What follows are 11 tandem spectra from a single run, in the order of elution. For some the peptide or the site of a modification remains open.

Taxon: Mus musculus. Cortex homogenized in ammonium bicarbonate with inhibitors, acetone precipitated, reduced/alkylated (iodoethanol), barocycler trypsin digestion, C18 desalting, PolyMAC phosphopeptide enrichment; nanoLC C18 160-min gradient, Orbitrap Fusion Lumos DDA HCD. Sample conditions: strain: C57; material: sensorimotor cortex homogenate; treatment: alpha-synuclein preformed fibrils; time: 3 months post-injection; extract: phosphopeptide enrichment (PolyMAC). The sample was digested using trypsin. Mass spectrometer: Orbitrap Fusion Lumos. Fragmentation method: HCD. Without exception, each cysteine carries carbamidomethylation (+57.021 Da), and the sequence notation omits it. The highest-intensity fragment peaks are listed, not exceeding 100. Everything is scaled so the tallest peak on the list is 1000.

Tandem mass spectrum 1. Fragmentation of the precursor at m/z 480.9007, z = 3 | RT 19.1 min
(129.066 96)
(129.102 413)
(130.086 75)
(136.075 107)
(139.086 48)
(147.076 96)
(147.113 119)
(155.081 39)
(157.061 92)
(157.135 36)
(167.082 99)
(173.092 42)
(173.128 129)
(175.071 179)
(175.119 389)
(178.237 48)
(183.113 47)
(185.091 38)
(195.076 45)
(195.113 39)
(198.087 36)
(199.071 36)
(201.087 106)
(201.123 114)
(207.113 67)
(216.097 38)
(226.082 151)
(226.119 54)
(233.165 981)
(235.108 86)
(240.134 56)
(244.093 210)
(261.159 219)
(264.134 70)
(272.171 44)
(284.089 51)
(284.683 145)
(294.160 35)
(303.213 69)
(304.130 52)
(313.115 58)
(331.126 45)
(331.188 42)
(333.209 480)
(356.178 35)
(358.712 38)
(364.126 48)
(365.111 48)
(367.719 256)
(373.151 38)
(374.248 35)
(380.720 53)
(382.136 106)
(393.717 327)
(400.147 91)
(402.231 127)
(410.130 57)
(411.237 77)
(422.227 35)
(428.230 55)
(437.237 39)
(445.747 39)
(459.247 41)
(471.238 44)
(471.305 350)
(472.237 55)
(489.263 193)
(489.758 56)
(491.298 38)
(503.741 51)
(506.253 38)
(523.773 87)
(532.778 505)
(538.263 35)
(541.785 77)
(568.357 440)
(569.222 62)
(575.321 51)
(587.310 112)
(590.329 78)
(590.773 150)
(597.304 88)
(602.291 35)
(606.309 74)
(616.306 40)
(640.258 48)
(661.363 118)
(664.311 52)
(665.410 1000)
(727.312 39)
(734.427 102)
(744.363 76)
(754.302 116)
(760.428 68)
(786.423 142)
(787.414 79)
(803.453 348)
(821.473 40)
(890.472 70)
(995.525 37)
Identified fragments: [(175.119, "y1"), (303.213, "y2"), (374.248, "y3"), (471.305, "y4"), (568.357, "y5"), (284.683, "y5++"), (665.410, "y6"), (333.209, "y6++"), (503.741, "y9++"), (590.773, "y11++"), (664.311, "y12++"), (261.159, "b2"), (734.427, "y7-H3PO4"), (367.719, "y7-H3PO4++"), (821.473, "y8-H3PO4"), (411.237, "y8-H3PO4++"), (995.525, "y10-H3PO4"), (541.785, "y11-H3PO4++"), (233.165, "a2"), (147.076, "internal SS-CO"), (157.061, "internal SS-H2O"), (175.071, "internal SS"), (195.113, "internal PP"), (207.113, "internal FS-CO"), (235.108, "internal FS"), (491.298, "internal PPPAK")]
ID: LFSSSSS(ph)PPPAKR
Estimated confidence: 0.98
Other contenders: none
Calculated monoisotopic mass: 1439.6810 Da
Cleavages seen: 9 of 12
Taxon: Mus musculus
Residues whose order the peaks leave open: S5-S7

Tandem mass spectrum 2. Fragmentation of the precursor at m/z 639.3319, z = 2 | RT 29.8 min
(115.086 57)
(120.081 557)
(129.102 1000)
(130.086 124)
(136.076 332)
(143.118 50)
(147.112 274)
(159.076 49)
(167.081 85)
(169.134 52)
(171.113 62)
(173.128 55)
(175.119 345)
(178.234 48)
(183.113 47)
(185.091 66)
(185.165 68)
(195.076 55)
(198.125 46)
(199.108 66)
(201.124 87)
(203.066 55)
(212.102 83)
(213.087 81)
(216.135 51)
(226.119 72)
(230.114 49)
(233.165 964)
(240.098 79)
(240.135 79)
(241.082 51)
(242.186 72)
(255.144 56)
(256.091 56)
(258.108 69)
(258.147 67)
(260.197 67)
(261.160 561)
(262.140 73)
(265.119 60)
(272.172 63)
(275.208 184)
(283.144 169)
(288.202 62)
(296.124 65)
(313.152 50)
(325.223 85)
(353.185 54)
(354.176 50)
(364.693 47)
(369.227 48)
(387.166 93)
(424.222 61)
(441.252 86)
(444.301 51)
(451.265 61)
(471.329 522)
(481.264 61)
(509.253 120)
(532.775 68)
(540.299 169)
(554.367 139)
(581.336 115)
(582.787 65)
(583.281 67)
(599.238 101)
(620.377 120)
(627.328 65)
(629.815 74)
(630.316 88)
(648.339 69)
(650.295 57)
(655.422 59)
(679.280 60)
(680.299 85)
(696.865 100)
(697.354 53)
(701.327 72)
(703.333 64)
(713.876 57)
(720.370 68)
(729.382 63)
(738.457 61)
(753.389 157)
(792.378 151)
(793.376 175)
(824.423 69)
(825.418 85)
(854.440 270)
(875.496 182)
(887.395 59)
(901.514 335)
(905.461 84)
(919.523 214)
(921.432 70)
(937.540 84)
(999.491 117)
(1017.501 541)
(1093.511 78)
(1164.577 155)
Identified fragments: [(147.112, "y1"), (275.208, "y2"), (471.329, "y4"), (753.389, "y6"), (854.440, "y7"), (1017.501, "y8"), (509.253, "y8++"), (1164.577, "y9"), (582.787, "y9++"), (261.160, "b2"), (424.222, "b3"), (129.102, "y1-H2O"), (130.086, "y1-NH3"), (554.367, "y5-H3PO4"), (919.523, "y8-H3PO4"), (999.491, "y8-H2O"), (233.165, "a2"), (265.119, "internal YT"), (325.223, "internal PVK"), (120.081, "immonium F"), (136.076, "immonium Y")]
ID: IFYTTT(ph)PVKK
Estimated confidence: 0.98
Other contenders: none
Calculated monoisotopic mass: 1276.6468 Da
Cleavages seen: 7 of 9
Taxon: Mus musculus
Residues whose order the peaks leave open: T5-T6, P7-V8

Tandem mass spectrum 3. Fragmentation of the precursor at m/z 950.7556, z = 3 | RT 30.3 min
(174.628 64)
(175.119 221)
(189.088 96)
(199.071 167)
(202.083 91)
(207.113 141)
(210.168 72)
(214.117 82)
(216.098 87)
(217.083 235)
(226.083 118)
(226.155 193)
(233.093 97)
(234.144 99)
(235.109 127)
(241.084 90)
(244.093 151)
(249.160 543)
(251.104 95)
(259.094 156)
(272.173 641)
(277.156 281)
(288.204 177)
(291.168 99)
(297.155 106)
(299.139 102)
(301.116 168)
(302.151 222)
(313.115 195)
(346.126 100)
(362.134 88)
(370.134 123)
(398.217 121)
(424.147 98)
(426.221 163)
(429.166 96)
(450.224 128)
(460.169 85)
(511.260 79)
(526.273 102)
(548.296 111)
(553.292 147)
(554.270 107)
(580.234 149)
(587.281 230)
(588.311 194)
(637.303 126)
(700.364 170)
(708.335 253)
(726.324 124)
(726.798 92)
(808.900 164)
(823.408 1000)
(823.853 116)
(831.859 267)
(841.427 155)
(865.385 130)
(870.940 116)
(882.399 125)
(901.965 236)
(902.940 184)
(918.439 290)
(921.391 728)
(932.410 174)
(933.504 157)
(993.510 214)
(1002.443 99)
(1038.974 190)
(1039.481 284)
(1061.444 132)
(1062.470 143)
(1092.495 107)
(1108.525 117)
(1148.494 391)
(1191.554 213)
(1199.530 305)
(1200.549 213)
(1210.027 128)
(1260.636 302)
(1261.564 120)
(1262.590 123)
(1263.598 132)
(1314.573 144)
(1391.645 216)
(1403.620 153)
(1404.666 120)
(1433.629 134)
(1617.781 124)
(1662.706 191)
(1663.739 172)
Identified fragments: [(175.119, "y1"), (426.221, "y3"), (1062.470, "y8"), (1199.530, "y9"), (1662.706, "y13"), (831.859, "y13++"), (1038.974, "y17++"), (244.093, "b2"), (460.169, "b4"), (1148.494, "b20++"), (226.083, "b2-H2O"), (313.115, "b3-H2O"), (216.098, "a2"), (1039.481, "y17++ 13C")]
ID: ENSEVNTPGFLPNHDHSEQYEHNR
Estimated confidence: 0.90
Other contenders: none
Calculated monoisotopic mass: 2849.2390 Da
Cleavages seen: 9 of 23
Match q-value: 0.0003
Taxon: Mus musculus
Residues whose order the peaks leave open: E1-N2, S3-E4, V5-T7, P8-L11, P12-D15, S17-Y20, H22-N23

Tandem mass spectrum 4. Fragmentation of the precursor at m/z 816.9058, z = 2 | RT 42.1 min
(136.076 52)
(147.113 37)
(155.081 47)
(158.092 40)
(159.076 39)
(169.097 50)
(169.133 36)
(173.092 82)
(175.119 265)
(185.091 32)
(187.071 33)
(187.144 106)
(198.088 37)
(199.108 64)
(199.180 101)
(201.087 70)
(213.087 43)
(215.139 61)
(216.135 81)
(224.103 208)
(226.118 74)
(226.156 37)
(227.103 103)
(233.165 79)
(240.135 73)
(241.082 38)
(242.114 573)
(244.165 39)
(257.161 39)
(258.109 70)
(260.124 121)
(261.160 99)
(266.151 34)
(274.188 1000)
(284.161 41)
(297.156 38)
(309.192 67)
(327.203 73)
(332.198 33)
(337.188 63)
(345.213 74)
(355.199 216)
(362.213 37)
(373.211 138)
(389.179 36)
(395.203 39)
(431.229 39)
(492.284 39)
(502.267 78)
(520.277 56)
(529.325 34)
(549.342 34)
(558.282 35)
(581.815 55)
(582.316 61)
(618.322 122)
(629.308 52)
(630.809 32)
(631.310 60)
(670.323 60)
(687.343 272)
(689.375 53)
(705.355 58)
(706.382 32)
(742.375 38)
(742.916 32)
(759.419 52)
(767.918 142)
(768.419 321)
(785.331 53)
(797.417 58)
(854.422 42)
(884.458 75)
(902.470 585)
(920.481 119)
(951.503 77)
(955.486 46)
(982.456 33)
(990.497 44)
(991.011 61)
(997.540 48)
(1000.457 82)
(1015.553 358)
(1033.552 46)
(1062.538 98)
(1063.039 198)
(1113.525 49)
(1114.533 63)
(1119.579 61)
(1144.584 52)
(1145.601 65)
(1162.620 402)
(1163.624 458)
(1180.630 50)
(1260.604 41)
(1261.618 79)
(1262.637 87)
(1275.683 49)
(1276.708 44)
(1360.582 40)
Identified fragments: [(175.119, "y1"), (274.188, "y2"), (618.322, "y5"), (705.355, "y6"), (1000.457, "y8"), (1113.525, "y9"), (1260.604, "y10"), (630.809, "y10++"), (687.343, "y11++"), (159.076, "b2"), (260.124, "b3"), (373.211, "b4"), (520.277, "b5"), (158.092, "y1-NH3"), (257.161, "y2-NH3"), (902.470, "y8-H3PO4"), (1015.553, "y9-H3PO4"), (1162.620, "y10-H3PO4"), (581.815, "y10-H3PO4++"), (1275.683, "y11-H3PO4"), (242.114, "b3-H2O"), (355.199, "b4-H2O"), (502.267, "b5-H2O"), (345.213, "a4"), (492.284, "a5"), (767.918, "precursor-H3PO4++"), (187.144, "internal TI-CO"), (215.139, "internal TI"), (216.135, "internal KS"), (233.165, "internal IF-CO"), (261.160, "internal IF"), (582.316, "y10-H3PO4++ 13C"), (1114.533, "y9 13C"), (1163.624, "y10-H3PO4 13C")]
ID: ASTIFLS(ph)KSQTDVR
Estimated confidence: 0.85
Other contenders: ASTIFLSKS(ph)QTDVR [0.10]
Same sequence; the site is what is uncertain.
Calculated monoisotopic mass: 1631.7920 Da
Cleavages seen: 9 of 13
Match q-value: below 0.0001
Residues whose order the peaks leave open: A1-S2, S7-K8, Q10-D12

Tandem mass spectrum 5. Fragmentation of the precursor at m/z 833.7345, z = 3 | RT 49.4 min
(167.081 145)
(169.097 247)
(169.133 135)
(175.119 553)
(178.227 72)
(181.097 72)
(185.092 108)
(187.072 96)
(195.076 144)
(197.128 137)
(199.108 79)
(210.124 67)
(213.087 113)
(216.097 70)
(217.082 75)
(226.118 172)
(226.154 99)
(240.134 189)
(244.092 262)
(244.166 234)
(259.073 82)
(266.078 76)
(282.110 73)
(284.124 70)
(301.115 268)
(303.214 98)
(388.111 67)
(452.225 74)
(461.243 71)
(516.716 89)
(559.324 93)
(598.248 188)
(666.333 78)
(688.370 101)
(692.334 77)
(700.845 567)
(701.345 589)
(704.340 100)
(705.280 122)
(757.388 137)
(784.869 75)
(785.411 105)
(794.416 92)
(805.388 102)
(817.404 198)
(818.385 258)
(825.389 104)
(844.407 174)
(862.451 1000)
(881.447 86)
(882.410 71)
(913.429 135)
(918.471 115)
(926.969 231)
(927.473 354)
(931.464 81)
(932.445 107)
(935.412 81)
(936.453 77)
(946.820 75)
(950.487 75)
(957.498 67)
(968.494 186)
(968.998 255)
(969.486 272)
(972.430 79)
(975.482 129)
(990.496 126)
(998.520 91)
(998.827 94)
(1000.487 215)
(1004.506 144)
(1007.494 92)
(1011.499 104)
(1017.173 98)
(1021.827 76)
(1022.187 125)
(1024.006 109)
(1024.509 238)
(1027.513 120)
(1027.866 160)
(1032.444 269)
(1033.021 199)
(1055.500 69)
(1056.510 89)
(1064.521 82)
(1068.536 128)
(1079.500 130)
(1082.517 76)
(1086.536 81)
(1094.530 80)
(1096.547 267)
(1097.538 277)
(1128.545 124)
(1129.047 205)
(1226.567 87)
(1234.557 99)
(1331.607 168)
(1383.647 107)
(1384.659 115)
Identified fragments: [(175.119, "y1"), (559.324, "y5"), (688.370, "y6"), (817.404, "y7"), (932.445, "y8"), (700.845, "y12++"), (757.388, "y13++"), (862.451, "y15++"), (926.969, "y16++"), (1000.487, "y17++"), (1064.521, "y18++"), (1128.545, "y20++"), (244.092, "b2"), (301.115, "b3"), (1383.647, "y12-NH3"), (692.334, "y12-NH3++"), (918.471, "y16-NH3++"), (968.494, "y17-CH4SO++"), (1055.500, "y18-H2O++"), (1096.547, "y20-CH4SO++"), (216.097, "a2"), (701.345, "y12++ 13C"), (927.473, "y16++ 13C"), (968.998, "y17-CH4SO++ 13C"), (1129.047, "y20++ 13C"), (1384.659, "y12-NH3 13C")]
ID: DQGAQM(ox)EPLLPTRNDEEAVVDR
Estimated confidence: 0.99
Other contenders: none
Calculated monoisotopic mass: 2498.1707 Da
Cleavages seen: 13 of 21
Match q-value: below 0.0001
Taxon: Mus musculus
Residues whose order the peaks leave open: D1-Q2, P8-L9, P11-N14, A18-D21

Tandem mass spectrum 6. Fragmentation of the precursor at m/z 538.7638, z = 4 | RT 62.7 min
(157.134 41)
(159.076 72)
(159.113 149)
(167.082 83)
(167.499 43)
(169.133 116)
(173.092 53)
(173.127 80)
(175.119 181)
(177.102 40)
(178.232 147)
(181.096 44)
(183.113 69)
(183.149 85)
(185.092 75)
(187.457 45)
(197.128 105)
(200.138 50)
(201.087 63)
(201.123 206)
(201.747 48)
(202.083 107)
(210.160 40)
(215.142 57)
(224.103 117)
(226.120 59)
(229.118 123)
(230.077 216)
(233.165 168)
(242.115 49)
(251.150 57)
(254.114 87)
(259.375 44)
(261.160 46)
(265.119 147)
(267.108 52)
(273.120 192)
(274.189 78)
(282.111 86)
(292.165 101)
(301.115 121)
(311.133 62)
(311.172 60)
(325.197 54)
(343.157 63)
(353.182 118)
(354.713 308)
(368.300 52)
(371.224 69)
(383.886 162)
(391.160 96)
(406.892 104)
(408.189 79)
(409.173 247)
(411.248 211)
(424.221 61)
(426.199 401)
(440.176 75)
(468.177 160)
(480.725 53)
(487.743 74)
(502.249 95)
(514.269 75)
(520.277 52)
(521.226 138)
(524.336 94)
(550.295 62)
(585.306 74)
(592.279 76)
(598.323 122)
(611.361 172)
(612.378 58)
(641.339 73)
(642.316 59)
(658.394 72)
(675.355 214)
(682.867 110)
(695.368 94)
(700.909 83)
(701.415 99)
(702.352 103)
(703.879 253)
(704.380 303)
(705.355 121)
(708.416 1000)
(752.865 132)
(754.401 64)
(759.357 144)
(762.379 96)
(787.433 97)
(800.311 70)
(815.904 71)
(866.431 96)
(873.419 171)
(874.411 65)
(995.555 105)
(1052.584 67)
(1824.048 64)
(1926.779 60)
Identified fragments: [(175.119, "y1"), (274.189, "y2"), (411.248, "y3"), (524.336, "y4"), (611.361, "y5"), (708.416, "y6"), (354.713, "y6++"), (995.555, "y9"), (1052.584, "y10"), (383.886, "y11+++"), (873.419, "y16++"), (292.165, "b2"), (592.279, "b5"), (705.355, "b6"), (353.182, "b6++"), (675.355, "y13-H3PO4++"), (514.269, "precursor-H3PO4++++"), (224.103, "internal PGS-H2O"), (242.115, "internal PGS"), (301.115, "internal DAN")]
ID: YKDANIMS(ph)PGSSLPSLHVR
Estimated confidence: 0.98
Other contenders: none
Calculated monoisotopic mass: 2151.0184 Da
Cleavages seen: 13 of 18
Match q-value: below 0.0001
Taxon: Mus musculus
Residues whose order the peaks leave open: Y1-K2, A4-N5, M7-S8, S11-L13

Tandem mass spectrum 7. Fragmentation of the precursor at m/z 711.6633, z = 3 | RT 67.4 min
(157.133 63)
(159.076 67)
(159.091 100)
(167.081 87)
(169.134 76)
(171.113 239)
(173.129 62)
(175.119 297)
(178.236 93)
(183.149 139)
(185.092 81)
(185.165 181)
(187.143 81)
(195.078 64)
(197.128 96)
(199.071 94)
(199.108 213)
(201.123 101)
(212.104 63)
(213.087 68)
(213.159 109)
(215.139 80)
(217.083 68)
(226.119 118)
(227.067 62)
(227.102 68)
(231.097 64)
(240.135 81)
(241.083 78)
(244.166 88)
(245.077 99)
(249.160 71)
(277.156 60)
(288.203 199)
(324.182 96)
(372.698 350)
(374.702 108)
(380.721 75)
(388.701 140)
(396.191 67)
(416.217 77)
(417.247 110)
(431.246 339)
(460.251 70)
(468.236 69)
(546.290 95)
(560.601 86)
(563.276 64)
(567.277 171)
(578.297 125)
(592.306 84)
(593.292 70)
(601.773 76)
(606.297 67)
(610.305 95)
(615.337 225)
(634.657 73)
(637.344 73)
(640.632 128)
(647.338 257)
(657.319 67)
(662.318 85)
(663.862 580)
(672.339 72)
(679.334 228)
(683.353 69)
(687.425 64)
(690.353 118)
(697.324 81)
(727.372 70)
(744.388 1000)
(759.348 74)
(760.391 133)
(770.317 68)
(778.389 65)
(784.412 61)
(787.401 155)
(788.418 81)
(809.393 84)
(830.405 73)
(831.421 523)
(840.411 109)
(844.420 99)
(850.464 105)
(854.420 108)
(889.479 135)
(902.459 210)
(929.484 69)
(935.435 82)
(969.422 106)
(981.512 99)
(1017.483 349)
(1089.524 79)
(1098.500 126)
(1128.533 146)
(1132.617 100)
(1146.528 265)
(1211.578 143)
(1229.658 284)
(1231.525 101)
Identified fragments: [(175.119, "y1"), (288.203, "y2"), (417.247, "y3"), (546.290, "y4"), (647.338, "y5"), (744.388, "y6"), (372.698, "y6++"), (831.421, "y7"), (416.217, "y7++"), (902.459, "y8"), (1017.483, "y9"), (1146.528, "y10"), (199.108, "b2"), (1231.525, "b11"), (592.306, "b6-H2O"), (593.292, "b6-NH3"), (889.479, "b9-H3PO4"), (171.113, "a2"), (396.191, "internal PPSN")]
ID: TPPSNLS(ph)PIEDASPTEELR
Estimated confidence: 0.95
Other contenders: none
Calculated monoisotopic mass: 2131.9675 Da
Cleavages seen: 11 of 18
Residues whose order the peaks leave open: T1-P2, P3-I9

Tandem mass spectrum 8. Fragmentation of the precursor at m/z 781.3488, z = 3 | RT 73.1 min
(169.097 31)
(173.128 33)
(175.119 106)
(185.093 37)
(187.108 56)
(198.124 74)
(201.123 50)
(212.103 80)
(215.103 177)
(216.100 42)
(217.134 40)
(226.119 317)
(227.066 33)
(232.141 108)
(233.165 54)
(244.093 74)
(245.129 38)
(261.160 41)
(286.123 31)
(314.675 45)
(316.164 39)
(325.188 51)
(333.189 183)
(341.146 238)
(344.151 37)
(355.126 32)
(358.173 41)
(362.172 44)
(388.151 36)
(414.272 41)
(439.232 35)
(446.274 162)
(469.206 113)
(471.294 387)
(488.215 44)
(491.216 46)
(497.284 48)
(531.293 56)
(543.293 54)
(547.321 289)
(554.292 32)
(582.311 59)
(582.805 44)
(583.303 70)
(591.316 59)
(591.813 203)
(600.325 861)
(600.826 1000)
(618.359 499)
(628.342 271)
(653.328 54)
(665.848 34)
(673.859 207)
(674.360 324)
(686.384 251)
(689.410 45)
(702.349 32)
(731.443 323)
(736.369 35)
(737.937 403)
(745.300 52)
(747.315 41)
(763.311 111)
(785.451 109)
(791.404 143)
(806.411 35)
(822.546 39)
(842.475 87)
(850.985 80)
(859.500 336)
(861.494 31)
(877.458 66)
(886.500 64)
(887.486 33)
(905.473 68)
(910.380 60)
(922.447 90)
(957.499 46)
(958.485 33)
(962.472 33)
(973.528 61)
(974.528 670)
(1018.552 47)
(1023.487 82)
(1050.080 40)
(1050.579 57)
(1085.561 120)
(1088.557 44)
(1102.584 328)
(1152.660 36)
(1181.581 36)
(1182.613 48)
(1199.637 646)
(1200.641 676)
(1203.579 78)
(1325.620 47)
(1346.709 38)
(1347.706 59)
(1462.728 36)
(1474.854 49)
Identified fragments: [(471.294, "y4"), (686.384, "y6"), (785.451, "y7"), (886.500, "y8"), (973.528, "y9"), (1088.557, "y10"), (1203.579, "y11")]
ID: YSSCS(ph)TIFLDDSTVSQPNLK
Estimated confidence: 0.25
Other contenders: YS(ph)SCSTIFLDDSTVSQPNLK [0.25]; YSSCST(ph)IFLDDSTVSQPNLK [0.20]; YSS(ph)CSTIFLDDSTVSQPNLK [0.20]
Same sequence; the site is what is uncertain.
Taxon: Mus musculus
Probable second peptide in the scan: VDFPQDQLATLTGR, 2+, precursor 780.91. Ions: y1 175.119, b2 215.103, y2 232.141, y3 333.189, b3 362.172, y4 446.274, y5 547.321, y6 618.359, y7 731.443, y8 859.500, y9 974.528, y10 1102.584, y11 1199.637, y12 1346.709

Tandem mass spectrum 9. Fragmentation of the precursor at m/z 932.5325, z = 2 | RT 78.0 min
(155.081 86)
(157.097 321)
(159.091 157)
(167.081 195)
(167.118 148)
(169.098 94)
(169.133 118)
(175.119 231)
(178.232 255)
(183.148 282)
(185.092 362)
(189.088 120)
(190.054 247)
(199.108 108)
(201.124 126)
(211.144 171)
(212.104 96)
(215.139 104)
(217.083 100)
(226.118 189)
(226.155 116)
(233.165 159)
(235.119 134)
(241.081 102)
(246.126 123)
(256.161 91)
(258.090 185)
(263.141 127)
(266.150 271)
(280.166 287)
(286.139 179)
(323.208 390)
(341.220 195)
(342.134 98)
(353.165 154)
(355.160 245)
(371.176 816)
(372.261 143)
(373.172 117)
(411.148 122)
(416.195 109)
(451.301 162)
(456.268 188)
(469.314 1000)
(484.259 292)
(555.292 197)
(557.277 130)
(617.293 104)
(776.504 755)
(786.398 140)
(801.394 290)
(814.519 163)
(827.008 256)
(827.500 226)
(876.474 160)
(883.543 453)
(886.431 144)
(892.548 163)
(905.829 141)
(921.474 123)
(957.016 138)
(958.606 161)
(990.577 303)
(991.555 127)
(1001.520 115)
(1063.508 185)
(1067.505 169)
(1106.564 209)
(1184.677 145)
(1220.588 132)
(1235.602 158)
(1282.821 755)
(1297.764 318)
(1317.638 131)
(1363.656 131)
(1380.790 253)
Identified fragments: [(372.261, "y3"), (469.314, "y4"), (776.504, "y7"), (1184.677, "y10"), (211.144, "b2"), (371.176, "b3"), (484.259, "b4"), (451.301, "y4-H2O"), (958.606, "y9-H3PO4"), (1282.821, "y12-H3PO4"), (827.008, "y15-H3PO4++"), (353.165, "b3-H2O"), (990.577, "b9-H3PO4"), (1297.764, "b12-H3PO4"), (183.148, "a2"), (456.268, "a4"), (883.543, "precursor-H3PO4++"), (323.208, "internal PPK")]
ID: LPCLPVKLS(ph)PPLPPKK
Estimated confidence: 0.99
Other contenders: none
Calculated monoisotopic mass: 1863.0457 Da
Cleavages seen: 7 of 15
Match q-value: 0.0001
Taxon: Mus musculus
Residues whose order the peaks leave open: L1-P2, P5-V6, K7-S9, P10-L12, P14-K16

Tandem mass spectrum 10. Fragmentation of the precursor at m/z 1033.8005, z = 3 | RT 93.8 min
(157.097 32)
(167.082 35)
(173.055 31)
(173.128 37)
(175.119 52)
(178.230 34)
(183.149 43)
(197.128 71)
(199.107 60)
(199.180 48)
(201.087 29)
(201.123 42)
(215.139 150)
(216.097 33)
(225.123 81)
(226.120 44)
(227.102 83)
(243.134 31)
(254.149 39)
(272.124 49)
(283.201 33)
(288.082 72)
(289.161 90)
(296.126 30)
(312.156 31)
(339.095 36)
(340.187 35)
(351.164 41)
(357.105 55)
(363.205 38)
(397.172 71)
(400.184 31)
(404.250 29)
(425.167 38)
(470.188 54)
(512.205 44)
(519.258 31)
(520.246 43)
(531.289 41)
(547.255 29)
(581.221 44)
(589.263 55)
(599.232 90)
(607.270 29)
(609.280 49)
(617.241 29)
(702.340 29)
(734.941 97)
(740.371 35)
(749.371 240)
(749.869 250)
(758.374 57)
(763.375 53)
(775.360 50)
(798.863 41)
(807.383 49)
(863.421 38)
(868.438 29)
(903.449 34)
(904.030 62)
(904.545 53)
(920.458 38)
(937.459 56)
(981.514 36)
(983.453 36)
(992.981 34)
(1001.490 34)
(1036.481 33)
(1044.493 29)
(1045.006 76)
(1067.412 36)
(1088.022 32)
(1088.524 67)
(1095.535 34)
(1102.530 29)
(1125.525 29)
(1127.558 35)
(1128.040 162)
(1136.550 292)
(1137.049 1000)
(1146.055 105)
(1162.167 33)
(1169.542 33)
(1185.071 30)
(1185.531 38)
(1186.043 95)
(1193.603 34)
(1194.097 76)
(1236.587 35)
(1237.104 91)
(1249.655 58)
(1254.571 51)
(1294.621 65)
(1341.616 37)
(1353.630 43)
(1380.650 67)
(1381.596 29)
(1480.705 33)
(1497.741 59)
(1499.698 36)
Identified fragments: [(175.119, "y1"), (289.161, "y3"), (531.289, "y5"), (1185.531, "y20++"), (243.134, "b2"), (617.241, "b6"), (763.375, "y7-H3PO4"), (749.371, "y13-H3PO4++"), (863.421, "y15-H3PO4++"), (1044.493, "y18-H3PO4++"), (1088.022, "y19-H3PO4++"), (1136.550, "y20-H3PO4++"), (225.123, "b2-H2O"), (397.172, "b4-H2O"), (599.232, "b6-H2O"), (215.139, "a2"), (272.124, "internal PSS"), (288.082, "internal GDD"), (400.184, "internal PSSQ"), (749.869, "y13-H3PO4++ 13C"), (1088.524, "y19-H3PO4++ 13C"), (1186.043, "y20++ 13C")]
ID: ELGDDSLPSSQFLDGMNYLRYS(ph)LEGGR
Estimated confidence: 0.98
Other contenders: none
Calculated monoisotopic mass: 3098.3692 Da
Cleavages seen: 6 of 26
Taxon: Mus musculus
Residues whose order the peaks leave open: E1-L2, G3-S6, P8-S22, L23-E24

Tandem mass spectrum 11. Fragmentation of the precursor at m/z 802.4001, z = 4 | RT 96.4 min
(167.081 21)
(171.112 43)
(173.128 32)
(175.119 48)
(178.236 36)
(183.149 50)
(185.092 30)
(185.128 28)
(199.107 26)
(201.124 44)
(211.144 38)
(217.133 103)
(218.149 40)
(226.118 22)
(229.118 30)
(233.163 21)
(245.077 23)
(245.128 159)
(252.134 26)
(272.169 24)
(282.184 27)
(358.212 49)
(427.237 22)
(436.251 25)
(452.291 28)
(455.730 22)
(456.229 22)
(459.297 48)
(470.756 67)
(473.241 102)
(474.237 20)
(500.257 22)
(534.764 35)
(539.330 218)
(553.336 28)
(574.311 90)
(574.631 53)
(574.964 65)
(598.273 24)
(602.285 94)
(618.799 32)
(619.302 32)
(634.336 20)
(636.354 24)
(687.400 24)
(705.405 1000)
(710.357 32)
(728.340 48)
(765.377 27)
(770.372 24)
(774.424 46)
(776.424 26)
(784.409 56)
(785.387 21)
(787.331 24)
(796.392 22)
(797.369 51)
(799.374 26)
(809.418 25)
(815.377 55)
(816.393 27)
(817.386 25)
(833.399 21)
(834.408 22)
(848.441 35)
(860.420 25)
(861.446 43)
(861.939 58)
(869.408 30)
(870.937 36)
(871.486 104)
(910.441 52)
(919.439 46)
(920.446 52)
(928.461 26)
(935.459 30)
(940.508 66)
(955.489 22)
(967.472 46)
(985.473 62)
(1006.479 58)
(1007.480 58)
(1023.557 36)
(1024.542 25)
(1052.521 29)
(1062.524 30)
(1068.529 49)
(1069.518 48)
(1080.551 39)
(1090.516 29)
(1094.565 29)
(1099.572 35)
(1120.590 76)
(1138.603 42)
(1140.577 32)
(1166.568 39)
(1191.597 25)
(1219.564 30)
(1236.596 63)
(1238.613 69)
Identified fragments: [(218.149, "y2"), (459.297, "y4"), (574.311, "y5"), (687.400, "y6"), (774.424, "y7"), (871.486, "y8"), (436.251, "y8++"), (1236.596, "y11"), (618.799, "y11++"), (797.369, "y14++"), (919.439, "y16++"), (171.112, "b2"), (452.291, "b5"), (553.336, "b6"), (985.473, "b10"), (201.124, "y2-NH3"), (427.237, "y8-H2O++"), (940.508, "y9-H3PO4"), (470.756, "y9-H3PO4++"), (1138.603, "y11-H3PO4"), (1219.564, "y11-NH3"), (634.336, "y12-H3PO4++"), (910.441, "y16-H2O++"), (967.472, "b10-H2O"), (1080.551, "b11-H2O"), (1238.613, "b13-H2O"), (358.212, "internal IPF"), (473.241, "internal PFID"), (602.285, "internal PFIDE"), (619.302, "y11++ 13C")]
ID: VAPLATTEDSLASIPFIDEPTS(ph)PSIDLQAK
Estimated confidence: 0.98
Other contenders: none
Calculated monoisotopic mass: 3205.5683 Da
Cleavages seen: 13 of 29
Taxon: Mus musculus
Residues whose order the peaks leave open: V1-A2, P3-A5, T7-S10, L11-I14, P15-F16, I17-E19, P20-S22, L27-Q28, A29-K30